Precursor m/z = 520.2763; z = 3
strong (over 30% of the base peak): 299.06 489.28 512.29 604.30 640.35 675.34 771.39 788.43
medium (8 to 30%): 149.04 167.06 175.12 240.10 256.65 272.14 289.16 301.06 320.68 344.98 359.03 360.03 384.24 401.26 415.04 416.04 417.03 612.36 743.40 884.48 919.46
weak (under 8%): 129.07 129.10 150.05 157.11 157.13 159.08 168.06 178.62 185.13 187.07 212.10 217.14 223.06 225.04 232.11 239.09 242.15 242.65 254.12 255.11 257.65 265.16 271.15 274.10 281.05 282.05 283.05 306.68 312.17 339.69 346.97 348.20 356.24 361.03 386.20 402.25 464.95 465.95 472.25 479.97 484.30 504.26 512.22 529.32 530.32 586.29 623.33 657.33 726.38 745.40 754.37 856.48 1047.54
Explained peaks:
- 157.11: y1-H2O
- 157.13: int(LA-CO)
- 159.08: int(AD-CO)
- 175.12: y1
- 185.13: int(LA)
- 187.07: int(AD)
- 242.15: int(IQ)
- 254.12: b2-NH3
- 256.65: b4^2
- 271.15: b2
- 272.14: y2-NH3
- 274.10: int(ADS)
- 289.16: y2
- 312.17: b5-NH3^2
- 320.68: b5^2
- 356.24: a3
- 384.24: b3
- 386.20: b6^2
- 402.25: y3
- 472.25: y4-NH3
- 484.30: a4
- 489.28: y4
- 512.29: b4
- 586.29: y5-H2O
- 604.30: y5
- 612.36: a5
- 623.33: b5-NH3
- 640.35: b5
- 657.33: y6-H2O
- 675.34: y6
- 743.40: a6
- 754.37: b6-NH3
- 771.39: b6
- 788.43: y7
- 856.48: a7
- 884.48: b7
- 919.46: y8
Best candidate: RNIQQMLADSINR - 99%
Explained intensity: 68%
Bond coverage: 11 of 12

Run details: Taxonomy: Homo sapiens. Frag. method: HCD.